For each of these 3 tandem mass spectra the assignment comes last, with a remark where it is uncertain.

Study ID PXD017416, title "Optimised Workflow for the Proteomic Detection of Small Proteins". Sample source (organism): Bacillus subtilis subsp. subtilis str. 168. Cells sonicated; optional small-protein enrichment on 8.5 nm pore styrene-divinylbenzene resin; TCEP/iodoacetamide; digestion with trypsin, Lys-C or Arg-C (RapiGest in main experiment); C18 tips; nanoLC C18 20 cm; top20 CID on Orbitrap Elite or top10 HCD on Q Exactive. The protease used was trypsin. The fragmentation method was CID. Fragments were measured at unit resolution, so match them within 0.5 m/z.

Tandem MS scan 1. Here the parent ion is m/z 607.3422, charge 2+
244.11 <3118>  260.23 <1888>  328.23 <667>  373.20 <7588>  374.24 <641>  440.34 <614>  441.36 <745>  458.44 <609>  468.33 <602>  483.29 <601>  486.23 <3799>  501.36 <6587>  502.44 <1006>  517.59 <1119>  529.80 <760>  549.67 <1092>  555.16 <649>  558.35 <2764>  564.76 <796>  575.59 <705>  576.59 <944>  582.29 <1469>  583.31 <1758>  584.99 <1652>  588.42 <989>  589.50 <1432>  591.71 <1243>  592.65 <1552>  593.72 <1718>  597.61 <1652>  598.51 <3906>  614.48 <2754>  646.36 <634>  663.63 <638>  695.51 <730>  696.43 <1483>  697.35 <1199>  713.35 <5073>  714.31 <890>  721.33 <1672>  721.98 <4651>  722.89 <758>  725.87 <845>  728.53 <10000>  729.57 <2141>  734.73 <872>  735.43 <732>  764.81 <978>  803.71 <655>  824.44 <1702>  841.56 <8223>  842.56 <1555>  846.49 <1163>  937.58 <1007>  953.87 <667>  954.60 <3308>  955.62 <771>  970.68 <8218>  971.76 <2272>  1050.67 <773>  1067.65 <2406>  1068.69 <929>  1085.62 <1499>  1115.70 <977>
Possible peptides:
  [Carbamidomethyl]-ADELNLQILK - 60%
  AD[Carbamidomethyl]ELNLQILK - 20%
Protein: Protein AroA(G) (aroA, P39912)
Ions assigned (top candidate):
y_6 728.53
y_7 841.56
y_8 970.68
b_3 373.20
y_4 501.36
b_6 713.35
precursor-H2O(2+) 598.51
b_4 486.23
b_8 954.60
b_2 244.11
y_5 614.48
b_9 1067.65
y_8 M+1 971.76
y_6 M+1 729.57
y_2 260.23
b_5-NH3 583.31
b_7-NH3 824.44
y_7 M+1 842.56
y_9 1085.62
b_6-NH3 696.43
b_5-H2O 582.29
b_8-NH3 937.58
y_4 M+1 502.44
b_9 M+1 1068.69
b_6 M+1 714.31
b_9-NH3 1050.67
b_8 M+1 955.62
b_6-H2O 695.51
b_3 M+1 374.24
b_4-H2O 468.33
y_4-H2O 483.29

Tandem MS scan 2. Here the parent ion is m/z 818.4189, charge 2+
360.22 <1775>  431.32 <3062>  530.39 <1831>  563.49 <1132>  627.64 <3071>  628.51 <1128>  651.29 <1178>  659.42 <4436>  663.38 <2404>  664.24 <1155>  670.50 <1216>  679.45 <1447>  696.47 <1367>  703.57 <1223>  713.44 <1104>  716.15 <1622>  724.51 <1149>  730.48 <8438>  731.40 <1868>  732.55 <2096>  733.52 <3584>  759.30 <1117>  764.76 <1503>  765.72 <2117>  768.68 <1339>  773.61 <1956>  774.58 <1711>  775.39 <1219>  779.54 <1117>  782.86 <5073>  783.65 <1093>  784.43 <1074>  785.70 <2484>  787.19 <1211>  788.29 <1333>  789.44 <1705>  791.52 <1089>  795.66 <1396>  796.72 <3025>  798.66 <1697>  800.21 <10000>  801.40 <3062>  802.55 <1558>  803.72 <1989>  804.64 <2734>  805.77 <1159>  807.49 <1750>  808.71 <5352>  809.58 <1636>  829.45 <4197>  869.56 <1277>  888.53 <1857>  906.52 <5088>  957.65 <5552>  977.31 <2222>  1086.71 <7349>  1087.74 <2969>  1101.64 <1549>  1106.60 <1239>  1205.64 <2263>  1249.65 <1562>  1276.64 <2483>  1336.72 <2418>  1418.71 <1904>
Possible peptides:
  AVESYEQVAEVAAAAK - 99%
Intensity explained: 50% | Protein: Protein AroA(G) (aroA, P39912) | Peptide ends: one end was not made by the enzyme
Ions assigned:
y_8 730.48
y_11 1086.71
y_10 957.65
b_8 906.52
y_15(2+) 782.86
y_7 659.42
y_9 829.45
y_14(2+) 733.52
y_5 431.32
y_11 M+1 1087.74
b_12 1276.64
y_13 1336.72
b_11 1205.64
b_14 1418.71
y_8 M+1 731.40
b_8-H2O 888.53
y_6 530.39
y_4 360.22
b_7 807.49
b_7-H2O 789.44
y_12 1249.65
b_6 679.45
b_10 1106.60
a_6 651.29
y_8-NH3 713.44

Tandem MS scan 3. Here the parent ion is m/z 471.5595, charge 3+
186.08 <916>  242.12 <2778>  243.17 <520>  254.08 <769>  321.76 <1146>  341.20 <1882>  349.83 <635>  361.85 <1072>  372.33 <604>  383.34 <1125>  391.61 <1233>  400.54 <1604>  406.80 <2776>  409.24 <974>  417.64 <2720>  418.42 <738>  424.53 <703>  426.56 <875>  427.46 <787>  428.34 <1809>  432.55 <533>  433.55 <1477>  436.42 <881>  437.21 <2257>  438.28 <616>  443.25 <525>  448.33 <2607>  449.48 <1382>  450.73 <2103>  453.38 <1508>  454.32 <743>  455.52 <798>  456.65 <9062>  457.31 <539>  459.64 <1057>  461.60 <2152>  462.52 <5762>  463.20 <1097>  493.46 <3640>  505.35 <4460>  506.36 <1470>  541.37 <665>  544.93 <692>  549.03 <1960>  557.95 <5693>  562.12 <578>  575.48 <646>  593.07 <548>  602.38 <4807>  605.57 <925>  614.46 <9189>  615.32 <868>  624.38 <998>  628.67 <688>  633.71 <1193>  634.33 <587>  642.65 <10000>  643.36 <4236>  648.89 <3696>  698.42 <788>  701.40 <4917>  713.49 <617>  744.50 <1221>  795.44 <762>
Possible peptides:
  [Carbamidomethyl]-AGLELQEEDHSK - 70%
  AGLE[Carbamidomethyl]LQEEDHSK - 10%
Protein: Protein AroA(G) (aroA, P39912)
Ions assigned (top candidate):
y_11(2+) 642.65
y_10(2+) 614.46
y_9(2+) 557.95
y_8(2+) 493.46
y_6 744.50
b_11(2+) or y_11-H2O(2+) 633.71
b_2 186.08
b_5 541.37